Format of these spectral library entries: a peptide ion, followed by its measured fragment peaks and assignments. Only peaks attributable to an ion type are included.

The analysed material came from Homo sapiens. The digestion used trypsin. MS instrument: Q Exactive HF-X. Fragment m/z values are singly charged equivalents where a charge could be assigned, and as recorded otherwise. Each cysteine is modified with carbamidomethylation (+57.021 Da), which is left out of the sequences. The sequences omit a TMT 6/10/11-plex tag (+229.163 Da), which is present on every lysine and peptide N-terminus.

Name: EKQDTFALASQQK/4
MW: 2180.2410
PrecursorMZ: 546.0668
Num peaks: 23
101.071 91 Q immonium
120.081 115 F immonium
230.171 528 whole tag
376.277 482 y1
487.309 111 y2-NH3
504.336 250 y2
614.385 57 y3-H2O
615.368 101 y3-NH3
632.394 45 y3
702.400 33 y4-NH3
844.531 23 b3
959.559 423 b4
1032.611 43 a5
1042.596 97 b5-H2O
1060.607 414 b5
1179.681 301 a6
1189.665 53 b6-H2O
1207.676 670 b6
1250.719 180 a7
1278.713 999 b7
1363.804 46 a8
1391.798 195 b8
1462.835 40 b9
Estimated probability: 0.99

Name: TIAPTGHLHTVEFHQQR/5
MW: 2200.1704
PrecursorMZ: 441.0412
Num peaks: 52
101.071 16 Q immonium
102.055 15 E immonium
110.072 771 H immonium
112.087 18 R-NH3 immonium
120.081 96 F immonium
158.093 28 y1-NH3
167.093 56 internal-GH-CO
171.113 88 internal-PT-CO
173.129 81 internal-TV-CO
175.120 141 y1
195.088 160 internal-GH
199.108 23 internal-PT
201.124 38 internal-TV
211.120 17 internal-HT-CO
221.104 18 internal-HT-H2O
223.156 64 internal-HL-CO
230.171 278 whole tag
239.114 67 internal-HT
251.151 158 internal-HL
278.126 73 internal-TGH-H2O
285.136 51 internal-FH
296.136 194 internal-TGH
303.178 77 y2
303.224 174 a1
331.219 913 b1
393.189 52 internal-PTGH
409.221 34 internal-TGHL
414.211 46 y3-NH3
416.308 250 a2
426.292 77 b2-H2O
431.238 213 y3
444.303 999 b2
467.226 25 internal-HTVE
487.345 48 a3
506.274 34 internal-PTGHL
515.341 288 b3
551.269 32 y4-NH3
568.297 344 y4
643.332 17 internal-PTGHLH
715.365 252 y5
827.388 16 y6-NH3
844.409 213 y6
943.477 136 y7
1026.507 32 y8-H2O
1044.526 219 y8
1163.574 130 y9-H2O
1181.584 200 y9
1276.657 20 y10-H2O
1294.664 41 y10
1431.727 25 y11
1571.787 32 y13-H2O
1589.797 47 y13
Estimated probability: 0.99

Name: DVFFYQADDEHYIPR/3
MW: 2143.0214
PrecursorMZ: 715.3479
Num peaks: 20
101.071 82 Q immonium
102.055 50 E immonium
110.071 999 H immonium
120.081 395 F immonium
136.076 421 Y immonium
175.119 74 y1
230.171 333 whole tag
255.146 34 y2-NH3
317.203 41 a1
345.198 54 b1
385.257 30 y3
416.272 24 a2
444.267 74 b2
591.336 125 b3
685.380 51 y5
710.410 29 a4
738.405 89 b4
814.422 17 y6
901.465 20 b5
1115.511 18 y9
Estimated probability: 0.99

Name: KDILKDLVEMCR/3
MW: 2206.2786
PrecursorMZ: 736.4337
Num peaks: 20
102.055 70 E immonium
104.053 31 M immonium
112.087 41 R-NH3 immonium
133.043 54 C(cam) immonium
158.093 53 y1-NH3
175.119 285 y1
230.171 914 whole tag
318.124 36 y2-NH3
466.191 93 y3
587.429 26 b1
702.457 193 b2
807.388 149 y6
815.543 29 b3
922.416 31 y7
1400.912 250 b6
1505.844 108 y10
1513.999 77 b7
1613.065 62 b8
1742.110 142 b9
2207.300 999 prec
Estimated probability: 0.99